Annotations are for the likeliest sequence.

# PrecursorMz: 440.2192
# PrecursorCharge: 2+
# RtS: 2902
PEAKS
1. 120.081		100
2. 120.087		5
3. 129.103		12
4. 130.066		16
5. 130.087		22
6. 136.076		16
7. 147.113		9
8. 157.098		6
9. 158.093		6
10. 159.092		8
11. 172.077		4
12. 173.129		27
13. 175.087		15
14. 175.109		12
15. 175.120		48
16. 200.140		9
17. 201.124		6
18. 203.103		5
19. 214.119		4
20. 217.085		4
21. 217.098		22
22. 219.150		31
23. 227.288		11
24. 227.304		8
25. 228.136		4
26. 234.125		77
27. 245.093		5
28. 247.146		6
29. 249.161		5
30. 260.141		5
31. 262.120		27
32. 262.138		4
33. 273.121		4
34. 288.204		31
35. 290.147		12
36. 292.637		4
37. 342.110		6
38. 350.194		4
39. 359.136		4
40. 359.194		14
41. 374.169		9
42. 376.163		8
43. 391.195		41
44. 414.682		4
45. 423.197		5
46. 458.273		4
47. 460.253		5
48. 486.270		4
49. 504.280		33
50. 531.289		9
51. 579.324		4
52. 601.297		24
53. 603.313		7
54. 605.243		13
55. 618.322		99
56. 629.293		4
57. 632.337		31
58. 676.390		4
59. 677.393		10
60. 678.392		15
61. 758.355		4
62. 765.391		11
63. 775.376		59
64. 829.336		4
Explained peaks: 175.120 = y1 +R, 290.147 = y2 +D, 391.195 = y3 +T, 504.280 = y4 +I, 618.322 = y5 +N, 765.391 = y6 +F, 262.120 = b2 +NF, 376.163 = b3 +N, 158.093 = y1-17, 273.121 = y2-17, 374.169 = y3-17, 486.270 = y4-18, 601.297 = y5-17, 245.093 = b2-17, 359.136 = b3-17, 234.125 = a2, 200.140 = int. NI-28, 217.085 = int. TD, 228.136 = int. NI, 120.081 = F immonium
Shortlist:
1) NFNITDR (99%)
Modified residues: none
Calculated mass: 878.4246 Da
Mass error: -0.9 ppm
Share of listed intensity explained: 51%
Precursor neutral mass: 878.424 Da
Order not shown by the fragments: none

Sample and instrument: Origin (species): Arabidopsis thaliana. Conditions of this sample: strain: Col-0; material: seedlings, 7-day-old; extract: streptavidin pull-down of biotinylated proteins, on-bead trypsin digest. Digest: trypsin. Recorded with HCD fragmentation (instrument: Orbitrap Exploris 480).